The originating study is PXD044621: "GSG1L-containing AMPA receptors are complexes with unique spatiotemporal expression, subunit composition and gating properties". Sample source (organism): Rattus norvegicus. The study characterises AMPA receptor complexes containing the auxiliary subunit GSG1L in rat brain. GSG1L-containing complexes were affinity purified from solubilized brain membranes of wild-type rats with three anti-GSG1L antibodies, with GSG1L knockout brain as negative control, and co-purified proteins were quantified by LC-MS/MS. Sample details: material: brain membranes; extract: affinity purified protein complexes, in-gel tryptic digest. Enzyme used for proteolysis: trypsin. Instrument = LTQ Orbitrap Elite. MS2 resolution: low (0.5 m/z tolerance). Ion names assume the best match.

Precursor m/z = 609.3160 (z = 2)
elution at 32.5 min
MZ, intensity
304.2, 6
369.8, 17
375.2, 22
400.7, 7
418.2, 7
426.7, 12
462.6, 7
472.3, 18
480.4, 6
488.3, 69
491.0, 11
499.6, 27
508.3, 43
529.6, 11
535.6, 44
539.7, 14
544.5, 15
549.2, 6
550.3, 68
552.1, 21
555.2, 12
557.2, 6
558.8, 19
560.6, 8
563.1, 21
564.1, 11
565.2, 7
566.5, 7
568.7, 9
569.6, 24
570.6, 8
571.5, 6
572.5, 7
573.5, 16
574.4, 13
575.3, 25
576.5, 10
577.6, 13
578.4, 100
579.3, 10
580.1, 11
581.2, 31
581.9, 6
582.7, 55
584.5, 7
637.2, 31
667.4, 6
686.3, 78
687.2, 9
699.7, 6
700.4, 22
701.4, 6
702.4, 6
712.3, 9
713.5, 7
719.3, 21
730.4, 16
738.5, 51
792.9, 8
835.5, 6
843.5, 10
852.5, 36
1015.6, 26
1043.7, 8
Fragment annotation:
y2 +ER	304.2
y3 +A	375.2
y4 +L	488.3
y6 +HL	738.5
y6++	369.8
y7 +N	852.5
y8 +Y	1015.6
y8++	508.3
y9++ +T	558.8
b4	480.4
b6 +HL	730.4
b7 +L	843.5
y5-NH3	584.5
y7-NH3	835.5
b6-H2O	712.3
Ranked matches: {"TTYNHLLAER": "confident, 99%"}
Molecular formula: C53H84N16O17 | Monoisotopic mass: 1216.6200 Da | Error: -2.1 ppm | Matched intensity: 28% | Bonds covered: 7 of 9 | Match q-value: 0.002 | Precursor neutral mass: 1216.617 Da | Order taken from the database: H5-L6, E9-R10